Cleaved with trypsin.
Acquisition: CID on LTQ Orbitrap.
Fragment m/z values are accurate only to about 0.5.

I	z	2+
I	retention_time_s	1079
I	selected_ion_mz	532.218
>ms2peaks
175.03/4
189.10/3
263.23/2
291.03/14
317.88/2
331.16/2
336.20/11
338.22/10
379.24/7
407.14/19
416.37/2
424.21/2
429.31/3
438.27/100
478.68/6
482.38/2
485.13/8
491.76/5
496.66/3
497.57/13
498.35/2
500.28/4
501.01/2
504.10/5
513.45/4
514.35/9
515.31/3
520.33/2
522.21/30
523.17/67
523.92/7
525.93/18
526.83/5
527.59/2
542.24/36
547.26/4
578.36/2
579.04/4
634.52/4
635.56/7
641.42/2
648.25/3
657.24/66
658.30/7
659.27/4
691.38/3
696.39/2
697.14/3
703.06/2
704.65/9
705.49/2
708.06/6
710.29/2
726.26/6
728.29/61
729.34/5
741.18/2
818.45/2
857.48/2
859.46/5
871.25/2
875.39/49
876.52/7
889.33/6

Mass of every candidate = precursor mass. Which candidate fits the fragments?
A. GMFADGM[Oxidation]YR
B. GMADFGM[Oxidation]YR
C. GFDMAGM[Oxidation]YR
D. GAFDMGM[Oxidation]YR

Best fit: A

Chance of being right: 0.99
Identified fragments: 175.03 -> y1, 189.10 -> b2, 336.20 -> b3, 338.22 -> y2, 407.14 -> b4, 438.27 -> y7^2+, 485.13 -> y3, 522.21 -> b5, 523.17 -> prec-H2O^2+, 542.24 -> y4, 657.24 -> y5, 658.30 -> y5 iso1, 710.29 -> y6-H2O, 726.26 -> b7, 728.29 -> y6, 729.34 -> y6 iso1, 871.25 -> b8-H2O, 875.39 -> y7, 876.52 -> y7 iso1, 889.33 -> b8